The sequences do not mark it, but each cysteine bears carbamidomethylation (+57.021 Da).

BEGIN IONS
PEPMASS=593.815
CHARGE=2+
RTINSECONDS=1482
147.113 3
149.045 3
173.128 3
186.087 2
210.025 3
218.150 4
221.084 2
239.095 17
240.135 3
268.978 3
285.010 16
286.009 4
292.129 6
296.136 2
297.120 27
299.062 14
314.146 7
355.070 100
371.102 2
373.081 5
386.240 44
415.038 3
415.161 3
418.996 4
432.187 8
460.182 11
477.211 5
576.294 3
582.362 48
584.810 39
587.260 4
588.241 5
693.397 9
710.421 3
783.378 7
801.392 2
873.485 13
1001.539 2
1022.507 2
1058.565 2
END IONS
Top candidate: QGQYQPVPAAK [secure]
Modified residues: none
Formula: C53H83N15O16
Matched intensity: 57%
Cleavages seen: 8 of 10
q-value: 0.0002
Protein's organism: Dehalococcoides mccartyi
Peak labels: 147.113 (y1) | 186.087 (b2) | 218.150 (y2) | 240.135 (internal PAA) | 292.129 (internal QY) | 296.136 (b3-H2O) | 297.120 (b3-NH3) | 314.146 (b3) | 386.240 (y4) | 460.182 (b4-NH3) | 477.211 (b4) | 582.362 (y6) | 584.810 (precursor-H2O^2) | 587.260 (b5-H2O) | 588.241 (b5-NH3) | 693.397 (y7-NH3) | 710.421 (y7) | 783.378 (b7-H2O) | 801.392 (b7) | 873.485 (y8) | 1001.539 (y9) | 1022.507 (b10-H2O) | 1058.565 (y10)

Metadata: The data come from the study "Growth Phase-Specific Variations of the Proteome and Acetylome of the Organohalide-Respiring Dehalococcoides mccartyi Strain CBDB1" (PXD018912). The sample under study is from Dehalococcoides mccartyi CBDB1. Recorded for this sample: strain: CBDB1; material: cells; medium: carbonate-buffered synthetic medium with acetate, hydrogen and 1,2,3-trichlorobenzene. Proteolytic enzyme: trypsin.